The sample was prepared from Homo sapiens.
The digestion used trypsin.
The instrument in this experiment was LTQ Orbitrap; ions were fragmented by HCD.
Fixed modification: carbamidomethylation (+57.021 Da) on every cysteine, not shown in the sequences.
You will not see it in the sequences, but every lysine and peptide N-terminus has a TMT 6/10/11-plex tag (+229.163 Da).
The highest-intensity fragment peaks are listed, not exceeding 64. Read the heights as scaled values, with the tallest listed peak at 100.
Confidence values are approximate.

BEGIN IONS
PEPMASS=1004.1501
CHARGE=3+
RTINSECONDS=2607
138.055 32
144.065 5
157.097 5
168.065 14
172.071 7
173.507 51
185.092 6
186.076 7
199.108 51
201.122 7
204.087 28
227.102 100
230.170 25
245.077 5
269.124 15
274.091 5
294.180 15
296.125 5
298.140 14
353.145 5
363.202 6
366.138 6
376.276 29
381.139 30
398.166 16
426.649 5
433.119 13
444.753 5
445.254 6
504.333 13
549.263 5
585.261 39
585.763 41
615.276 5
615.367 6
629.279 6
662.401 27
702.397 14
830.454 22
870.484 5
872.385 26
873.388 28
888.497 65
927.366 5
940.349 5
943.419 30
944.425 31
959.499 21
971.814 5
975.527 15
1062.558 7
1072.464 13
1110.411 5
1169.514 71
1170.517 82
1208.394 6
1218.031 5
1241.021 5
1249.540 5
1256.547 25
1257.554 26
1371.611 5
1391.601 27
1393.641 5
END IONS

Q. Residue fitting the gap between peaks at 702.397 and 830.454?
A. Measured gap 128.057 versus residue mass 128.059: a match to glutamine (Q).

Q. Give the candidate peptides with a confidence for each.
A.
1. GLNTSQESDDDILDESSSPEGTQK | 99%

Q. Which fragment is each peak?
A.
230.170 tag ion
376.276 y1
433.119 int(SDDD)
444.753 y6(2+)
445.254 y6(2+) M+1
504.333 y2
615.367 b4
662.401 y4
702.397 b5
830.454 b6
870.484 y6-18
888.497 y6
959.499 b7
975.527 y7
1062.558 y8
1391.601 b11

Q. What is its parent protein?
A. Rho guanine nucleotide exchange factor 16 (ARHGEF16, Q5VV41), residues 223 to 246.

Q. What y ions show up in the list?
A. y1, y2, y4, y6, y7 and y8.

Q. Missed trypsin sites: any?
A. None were missed.